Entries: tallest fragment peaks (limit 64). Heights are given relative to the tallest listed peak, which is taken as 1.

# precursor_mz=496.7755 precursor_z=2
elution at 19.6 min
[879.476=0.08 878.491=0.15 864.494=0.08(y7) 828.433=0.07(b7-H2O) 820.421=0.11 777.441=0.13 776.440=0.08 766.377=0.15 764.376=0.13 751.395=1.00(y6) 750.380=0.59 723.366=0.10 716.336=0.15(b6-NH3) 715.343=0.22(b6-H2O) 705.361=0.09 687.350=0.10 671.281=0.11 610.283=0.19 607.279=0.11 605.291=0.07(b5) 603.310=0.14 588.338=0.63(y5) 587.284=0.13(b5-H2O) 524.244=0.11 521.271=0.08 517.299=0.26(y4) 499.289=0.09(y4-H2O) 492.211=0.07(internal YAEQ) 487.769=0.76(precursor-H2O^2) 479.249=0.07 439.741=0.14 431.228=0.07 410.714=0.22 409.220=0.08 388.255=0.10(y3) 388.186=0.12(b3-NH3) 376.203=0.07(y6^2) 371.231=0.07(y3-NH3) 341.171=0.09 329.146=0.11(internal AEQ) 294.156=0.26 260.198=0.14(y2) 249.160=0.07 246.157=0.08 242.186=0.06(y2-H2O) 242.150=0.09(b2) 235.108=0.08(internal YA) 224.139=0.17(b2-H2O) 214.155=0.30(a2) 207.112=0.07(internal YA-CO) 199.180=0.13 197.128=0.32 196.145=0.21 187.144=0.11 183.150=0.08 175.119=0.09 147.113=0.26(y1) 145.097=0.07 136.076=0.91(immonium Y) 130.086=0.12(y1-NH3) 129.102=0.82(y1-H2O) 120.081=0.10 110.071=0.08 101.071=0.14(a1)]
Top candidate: QLYAEQLK (firm)
Theoretical neutral mass: 991.5338 Da
Intensity explained: 60%
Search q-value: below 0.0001
Stretches of unproven order: none

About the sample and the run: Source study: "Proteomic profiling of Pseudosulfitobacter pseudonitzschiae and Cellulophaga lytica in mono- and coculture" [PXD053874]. Species in the dataset: Cellulophaga lytica and Pseudosulfitobacter pseudonitzschiae. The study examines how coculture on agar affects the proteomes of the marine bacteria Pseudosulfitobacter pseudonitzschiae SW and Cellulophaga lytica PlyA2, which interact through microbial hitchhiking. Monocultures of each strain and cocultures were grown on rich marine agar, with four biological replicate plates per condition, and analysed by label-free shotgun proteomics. Sample details: material: cells from agar colonies; medium: RMAR agar (1.2% agar). Digestion protease: trypsin. The peptide ions were fragmented by HCD; the mass spectrometer was Orbitrap Exploris 480.